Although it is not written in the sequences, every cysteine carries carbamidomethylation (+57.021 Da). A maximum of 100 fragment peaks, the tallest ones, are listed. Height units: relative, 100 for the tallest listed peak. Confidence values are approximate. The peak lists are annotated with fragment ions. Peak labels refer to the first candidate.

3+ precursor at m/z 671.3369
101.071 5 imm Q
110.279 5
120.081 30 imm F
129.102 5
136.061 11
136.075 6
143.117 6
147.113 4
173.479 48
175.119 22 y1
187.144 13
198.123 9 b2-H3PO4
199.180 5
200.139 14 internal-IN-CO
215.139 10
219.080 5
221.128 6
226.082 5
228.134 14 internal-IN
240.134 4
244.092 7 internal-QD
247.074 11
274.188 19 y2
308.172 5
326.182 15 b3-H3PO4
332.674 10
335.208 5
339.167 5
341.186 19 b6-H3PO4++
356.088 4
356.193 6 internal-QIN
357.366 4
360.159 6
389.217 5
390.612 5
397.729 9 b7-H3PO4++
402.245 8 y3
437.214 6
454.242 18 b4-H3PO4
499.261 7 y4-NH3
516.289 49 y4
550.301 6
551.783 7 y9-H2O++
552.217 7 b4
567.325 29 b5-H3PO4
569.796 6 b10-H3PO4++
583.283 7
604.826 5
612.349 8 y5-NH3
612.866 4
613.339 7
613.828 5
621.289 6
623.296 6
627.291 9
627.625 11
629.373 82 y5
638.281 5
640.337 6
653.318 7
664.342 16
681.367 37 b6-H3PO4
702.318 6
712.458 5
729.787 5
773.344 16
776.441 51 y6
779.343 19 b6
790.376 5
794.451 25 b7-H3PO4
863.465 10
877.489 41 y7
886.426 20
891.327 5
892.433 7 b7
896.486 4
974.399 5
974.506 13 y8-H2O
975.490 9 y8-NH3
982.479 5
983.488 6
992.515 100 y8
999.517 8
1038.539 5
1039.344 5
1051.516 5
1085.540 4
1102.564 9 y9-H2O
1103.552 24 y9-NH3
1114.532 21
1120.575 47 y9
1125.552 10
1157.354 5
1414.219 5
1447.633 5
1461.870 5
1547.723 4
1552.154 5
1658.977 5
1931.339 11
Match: S(ph)KQQINIQDTFLNQVR
ID confidence: 0.99
Elemental formula: C83H139N26O30P; Calculated monoisotopic mass: 2010.9888 Da; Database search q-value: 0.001; Taxon: Alicyclobacillus acidoterrestris; Neutral mass: 2010.989 Da; Order not shown by the fragments: S1-Q4, I5-N6

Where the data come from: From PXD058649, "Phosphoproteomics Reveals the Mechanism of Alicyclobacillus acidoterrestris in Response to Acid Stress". Sample: Alicyclobacillus acidoterrestris. Cells ground in liquid nitrogen, lysed in urea buffer, TCA precipitated, trypsin digested, reduced and alkylated; phosphopeptides enriched; LC-MS/MS on Q Exactive HF. Experimental condition: material: cells; medium: AAM medium. The digest was prepared with trypsin. Mass spectrometer Q Exactive HF, fragmentation HCD.